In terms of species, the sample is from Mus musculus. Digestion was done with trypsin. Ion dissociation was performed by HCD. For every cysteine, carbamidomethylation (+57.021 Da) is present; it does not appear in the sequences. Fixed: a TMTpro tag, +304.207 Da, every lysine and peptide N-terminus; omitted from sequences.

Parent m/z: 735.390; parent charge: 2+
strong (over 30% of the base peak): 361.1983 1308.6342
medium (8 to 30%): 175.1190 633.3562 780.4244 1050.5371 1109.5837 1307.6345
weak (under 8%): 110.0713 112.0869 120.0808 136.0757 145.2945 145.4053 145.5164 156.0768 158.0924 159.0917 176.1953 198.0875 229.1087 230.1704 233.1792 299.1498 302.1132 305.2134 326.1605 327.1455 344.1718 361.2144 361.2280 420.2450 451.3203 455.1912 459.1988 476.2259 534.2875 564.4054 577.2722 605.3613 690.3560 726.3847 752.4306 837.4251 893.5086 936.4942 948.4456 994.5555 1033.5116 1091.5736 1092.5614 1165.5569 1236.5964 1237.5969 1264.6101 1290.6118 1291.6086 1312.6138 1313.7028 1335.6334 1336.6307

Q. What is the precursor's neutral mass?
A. With 1.00728 as the proton mass, (m/z − 1.00728) × 2 = 1468.765 Da.

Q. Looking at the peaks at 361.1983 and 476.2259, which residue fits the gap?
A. Between the peaks lies a gap of 115.0276, matching aspartate (D), for which the residue mass is 115.0269.

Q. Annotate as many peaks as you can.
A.
- 361.20: y2
- 1109.58: b7
- 1050.54: y8
- 175.12: y1
- 633.36: b3
- 780.42: b4
- 159.09: Imm-W
- 344.17: y2-NH3
- 534.29: b2
- 420.25: b1
- 893.51: b5
- 120.08: Imm-F
- 605.36: a3
- 837.43: y6
- 158.09: y1-NH3
- 305.21: tag ion
- 752.43: a4
- 994.56: b6
- 690.36: y5
- 112.09: Imm-R-NH3
- 936.49: y7
- 1091.57: b7-H2O
- 726.38: prec-H2O²⁺
- 459.20: y3-NH3
- 1092.56: b7-NH3
- 1033.51: y8-NH3
- 476.23: y3
- 302.11: int(DW)
- 577.27: y4

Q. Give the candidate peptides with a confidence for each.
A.
1. DNVFLTDWR - 99%

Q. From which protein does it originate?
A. Low-density lipoprotein receptor-related protein 2 (Lrp2, A2ARV4), residues 923 to 931.